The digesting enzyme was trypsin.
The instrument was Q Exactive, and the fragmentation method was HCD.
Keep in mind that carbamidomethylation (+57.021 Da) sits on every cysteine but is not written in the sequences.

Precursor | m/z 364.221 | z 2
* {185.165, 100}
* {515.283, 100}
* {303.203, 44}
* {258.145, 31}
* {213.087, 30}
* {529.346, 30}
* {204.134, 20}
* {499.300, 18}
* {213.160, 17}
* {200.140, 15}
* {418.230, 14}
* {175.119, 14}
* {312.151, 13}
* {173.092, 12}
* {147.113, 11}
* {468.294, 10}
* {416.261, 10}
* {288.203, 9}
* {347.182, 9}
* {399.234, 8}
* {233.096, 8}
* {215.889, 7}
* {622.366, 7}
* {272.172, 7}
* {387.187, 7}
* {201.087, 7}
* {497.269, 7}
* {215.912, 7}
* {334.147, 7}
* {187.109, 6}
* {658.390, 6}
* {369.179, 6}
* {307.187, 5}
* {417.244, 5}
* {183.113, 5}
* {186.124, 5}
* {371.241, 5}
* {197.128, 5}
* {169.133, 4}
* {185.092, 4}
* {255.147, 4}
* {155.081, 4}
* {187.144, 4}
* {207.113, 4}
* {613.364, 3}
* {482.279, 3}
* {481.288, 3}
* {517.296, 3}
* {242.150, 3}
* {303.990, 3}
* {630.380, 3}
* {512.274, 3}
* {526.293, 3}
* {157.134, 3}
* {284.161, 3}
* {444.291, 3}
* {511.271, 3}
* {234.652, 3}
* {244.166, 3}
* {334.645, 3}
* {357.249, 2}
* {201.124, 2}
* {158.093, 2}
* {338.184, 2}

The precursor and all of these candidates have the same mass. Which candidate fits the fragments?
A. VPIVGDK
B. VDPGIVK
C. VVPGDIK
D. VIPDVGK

(D)
Matching the b and y ions to the spectrum gives 3 for A, 3 for B, 1 for C and 7 for D.

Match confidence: confident, 98%
Fragment ions:
147.113 → y1 +K
204.134 → y2 +G
303.203 → y3 +V
418.230 → y4 +D
515.283 → y5 +P
258.145 → y5++
213.160 → b2 +VI
186.124 → y2-H2O
187.109 → y2-NH3
497.269 → y5-H2O
185.165 → a2
185.092 → PD-CO internal
213.087 → PD internal
369.179 → PDVG internal